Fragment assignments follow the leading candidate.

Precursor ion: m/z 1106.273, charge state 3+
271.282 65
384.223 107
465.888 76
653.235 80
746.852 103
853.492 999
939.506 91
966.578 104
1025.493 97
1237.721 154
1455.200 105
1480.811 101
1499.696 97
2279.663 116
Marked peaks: y8 = 853.492; y9 +L = 966.578; y12 +GTL = 1237.721; y14 +NE = 1480.811; y19^2+ = 939.506; b4 = 384.223
First choice: ALQAVSAVQSGNLSLPGATANEGTLLPGQSPVLR
Probability: 0.60
Neutral mass: 3315.797 Da

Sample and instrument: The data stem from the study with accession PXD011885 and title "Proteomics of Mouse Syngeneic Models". The sample was taken from Mus musculus. Sample conditions: strain: EL4; tumor type: T cell lymphoma; extract: membrane-enriched fraction. Proteolytic enzyme: trypsin. Spectra were recorded on Q Exactive using HCD fragmentation.